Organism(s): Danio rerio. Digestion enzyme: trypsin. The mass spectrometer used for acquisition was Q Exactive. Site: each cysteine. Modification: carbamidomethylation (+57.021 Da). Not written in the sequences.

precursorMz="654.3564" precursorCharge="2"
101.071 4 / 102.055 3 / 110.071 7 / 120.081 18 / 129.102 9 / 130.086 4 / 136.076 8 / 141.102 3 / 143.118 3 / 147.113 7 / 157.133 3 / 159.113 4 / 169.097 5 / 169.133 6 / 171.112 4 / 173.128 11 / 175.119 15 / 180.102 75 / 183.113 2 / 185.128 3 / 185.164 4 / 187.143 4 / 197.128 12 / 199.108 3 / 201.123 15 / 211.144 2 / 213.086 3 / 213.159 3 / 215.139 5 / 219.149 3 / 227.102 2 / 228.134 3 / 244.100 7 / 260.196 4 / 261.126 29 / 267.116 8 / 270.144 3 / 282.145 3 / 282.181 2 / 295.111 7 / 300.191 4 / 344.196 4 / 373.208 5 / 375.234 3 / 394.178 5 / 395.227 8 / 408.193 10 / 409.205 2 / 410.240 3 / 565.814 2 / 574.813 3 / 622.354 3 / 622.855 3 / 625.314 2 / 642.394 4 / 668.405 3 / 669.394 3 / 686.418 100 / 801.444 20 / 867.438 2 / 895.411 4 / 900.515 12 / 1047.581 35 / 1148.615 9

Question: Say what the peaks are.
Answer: y1 (175.119), y3 (375.234), y6 (686.418), y7 (801.444), y8 (900.515), y9 (1047.581), b2 (261.126), b3 (408.193), y6-H2O (668.405), y6-NH3 (669.394), b2-CH4SO (197.128), b3-CH4SO (344.196), prec-CH4SO 2+ (622.354), internal PT-CO (171.112), internal TV-CO (173.128), internal TV-H2O (183.113), internal TL-CO (187.143), internal PT (199.108), internal TV (201.123), internal DP (213.086), internal TL (215.139), internal M(ox)F-CO (267.116), internal M(ox)F (295.111), internal M(ox)FV (394.178), Imm-F (120.081), prec-CH4SO 2+ isotope (622.855)

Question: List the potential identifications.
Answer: IM(ox)FVDPTLTVR (prob. 99%)

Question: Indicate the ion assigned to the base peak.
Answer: That peak, m/z 686.418, is y6: the last 6 residues (PTLTVR), charge 1+.

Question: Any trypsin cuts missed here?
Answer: Missed sites: 0.